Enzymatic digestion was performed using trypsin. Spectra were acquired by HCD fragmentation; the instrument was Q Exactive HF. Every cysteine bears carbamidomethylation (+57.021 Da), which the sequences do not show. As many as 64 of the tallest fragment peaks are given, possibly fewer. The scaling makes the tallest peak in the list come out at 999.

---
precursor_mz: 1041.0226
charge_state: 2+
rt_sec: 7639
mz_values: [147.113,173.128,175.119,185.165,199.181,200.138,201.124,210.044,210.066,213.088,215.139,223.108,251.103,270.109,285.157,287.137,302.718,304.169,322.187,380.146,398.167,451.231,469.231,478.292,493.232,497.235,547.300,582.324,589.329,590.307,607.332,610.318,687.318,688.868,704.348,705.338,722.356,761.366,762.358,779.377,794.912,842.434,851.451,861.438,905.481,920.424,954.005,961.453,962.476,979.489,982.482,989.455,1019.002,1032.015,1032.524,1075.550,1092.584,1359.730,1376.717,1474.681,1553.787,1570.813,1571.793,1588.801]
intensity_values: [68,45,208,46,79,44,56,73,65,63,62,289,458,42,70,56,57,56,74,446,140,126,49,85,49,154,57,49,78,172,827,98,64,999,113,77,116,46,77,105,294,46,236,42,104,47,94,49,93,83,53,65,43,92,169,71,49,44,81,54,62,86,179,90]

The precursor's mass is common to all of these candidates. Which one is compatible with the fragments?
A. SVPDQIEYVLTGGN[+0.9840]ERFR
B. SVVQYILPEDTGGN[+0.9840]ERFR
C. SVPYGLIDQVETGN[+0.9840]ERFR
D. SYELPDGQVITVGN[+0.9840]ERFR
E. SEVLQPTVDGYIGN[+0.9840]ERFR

D.

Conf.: 0.99
Assignments: 173.13 -> int TV-CO; 175.12 -> y1; 201.12 -> int TV; 213.09 -> int PD; 215.14 -> int IT; 223.11 -> a2; 251.10 -> b2; 270.11 -> int PDG; 285.16 -> int GQV; 322.19 -> y2; 380.15 -> b3; 398.17 -> int PDGQ; 478.29 -> y3; 493.23 -> b4; 497.24 -> int PDGQV; 589.33 -> y4-H2O; 590.31 -> y4-NH3; 607.33 -> y4; 610.32 -> int PDGQVI; 688.87 -> y12^2; 704.35 -> y5-H2O; 705.34 -> y5-NH3; 722.36 -> y5; 761.37 -> y6-H2O; 762.36 -> y6-NH3; 779.38 -> y6; 794.91 -> y14^2; 842.43 -> y15-H2O^2; 851.45 -> y15^2; 861.44 -> y7-NH3; 962.48 -> y8-NH3; 979.49 -> y8; 989.46 -> b9; 1032.02 -> p-H2O^2; 1032.52 -> p-NH3^2; 1075.55 -> y9-NH3; 1092.58 -> y9; 1376.72 -> y12; 1474.68 -> b14; 1570.81 -> y14-H2O; 1571.79 -> y14-NH3; 1588.80 -> y14